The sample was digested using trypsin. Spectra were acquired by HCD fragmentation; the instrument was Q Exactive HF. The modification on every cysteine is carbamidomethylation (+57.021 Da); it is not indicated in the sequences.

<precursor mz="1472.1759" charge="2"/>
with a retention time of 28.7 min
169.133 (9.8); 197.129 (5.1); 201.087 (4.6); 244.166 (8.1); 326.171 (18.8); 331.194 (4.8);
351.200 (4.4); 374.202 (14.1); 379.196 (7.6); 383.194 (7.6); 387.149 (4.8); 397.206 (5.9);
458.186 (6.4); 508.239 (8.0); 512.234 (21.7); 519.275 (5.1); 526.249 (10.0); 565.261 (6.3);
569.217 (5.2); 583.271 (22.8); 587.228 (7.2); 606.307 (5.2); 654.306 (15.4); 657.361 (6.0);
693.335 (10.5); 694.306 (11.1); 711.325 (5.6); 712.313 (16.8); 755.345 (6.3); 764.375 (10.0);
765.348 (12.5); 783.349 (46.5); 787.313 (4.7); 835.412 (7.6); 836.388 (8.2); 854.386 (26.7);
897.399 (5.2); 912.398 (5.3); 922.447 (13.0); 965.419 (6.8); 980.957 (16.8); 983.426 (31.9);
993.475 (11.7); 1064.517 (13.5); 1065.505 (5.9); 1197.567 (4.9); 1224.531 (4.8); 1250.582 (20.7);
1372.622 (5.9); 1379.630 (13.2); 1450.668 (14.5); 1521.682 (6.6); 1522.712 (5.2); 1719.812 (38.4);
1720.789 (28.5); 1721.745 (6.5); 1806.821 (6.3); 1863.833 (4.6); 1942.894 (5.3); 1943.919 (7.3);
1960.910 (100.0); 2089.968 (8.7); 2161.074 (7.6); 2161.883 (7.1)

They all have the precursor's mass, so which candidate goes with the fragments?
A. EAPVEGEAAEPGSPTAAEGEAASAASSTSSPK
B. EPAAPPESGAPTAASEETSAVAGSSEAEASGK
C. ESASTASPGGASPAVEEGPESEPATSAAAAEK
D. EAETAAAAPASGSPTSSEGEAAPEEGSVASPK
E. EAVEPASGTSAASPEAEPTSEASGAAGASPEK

Choice A, EAPVEGEAAEPGSPTAAEGEAASAASSTSSPK. For the b and y ions, the match counts are 29 for A, 2 for B, 1 for C, 3 for D and 3 for E.

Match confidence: 0.99
Fragment matches: 244.17 y2; 331.19 y3; 519.28 y5; 606.31 y6; 693.34 y7; 764.38 y8; 835.41 y9; 922.45 y10; 993.48 y11; 1064.52 y12; 1250.58 y14; 1379.63 y15; 1450.67 y16; 1521.68 y17; 1719.81 y19; 1806.82 y20; 1863.83 y21; 1960.91 y22; 980.96 y22++; 2089.97 y23; 201.09 b2; 397.21 b4; 526.25 b5; 583.27 b6; 712.31 b7; 783.35 b8; 854.39 b9; 983.43 b10; 1224.53 b13; 1942.89 y22-H2O; 379.20 b4-H2O; 508.24 b5-H2O; 565.26 b6-H2O; 694.31 b7-H2O; 765.35 b8-H2O; 836.39 b9-H2O; 965.42 b10-H2O; 169.13 internal PV-CO; 197.13 internal PV; 326.17 internal PVE; 387.15 internal EGEA; 512.23 internal PVEGE